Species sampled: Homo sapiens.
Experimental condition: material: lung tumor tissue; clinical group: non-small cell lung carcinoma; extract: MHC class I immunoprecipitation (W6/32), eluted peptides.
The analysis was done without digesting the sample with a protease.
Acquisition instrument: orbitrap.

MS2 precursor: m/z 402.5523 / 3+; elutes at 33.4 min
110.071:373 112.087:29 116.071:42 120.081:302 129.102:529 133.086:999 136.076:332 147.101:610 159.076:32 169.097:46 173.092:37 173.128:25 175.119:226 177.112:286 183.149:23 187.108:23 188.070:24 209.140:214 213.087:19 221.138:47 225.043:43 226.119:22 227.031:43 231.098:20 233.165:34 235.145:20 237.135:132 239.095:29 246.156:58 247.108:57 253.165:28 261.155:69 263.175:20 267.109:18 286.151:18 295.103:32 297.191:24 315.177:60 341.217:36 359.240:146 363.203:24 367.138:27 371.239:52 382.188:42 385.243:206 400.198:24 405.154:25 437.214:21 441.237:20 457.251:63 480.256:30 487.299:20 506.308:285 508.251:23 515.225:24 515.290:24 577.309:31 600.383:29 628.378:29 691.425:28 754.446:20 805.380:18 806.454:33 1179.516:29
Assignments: 175.12 (y1), 246.16 (y2), 359.24 (y3), 506.31 (y4), 691.43 (y6), 806.45 (y7), 237.14 (b2), 400.20 (b3), 515.23 (b4), 382.19 (b3-H2O), 209.14 (a2), 110.07 (imm(H)), 112.09 (imm(R-NH3)), 120.08 (imm(F)), 136.08 (imm(Y))
ID: HVYDGKFLAR
Match confidence: confident, 99%
PTMs: none
Formula: C56H84N16O14
Calculated monoisotopic mass: 1204.6353 Da
Explained intensity: 36%
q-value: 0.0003
Order taken from the database: H1-V2, G5-K6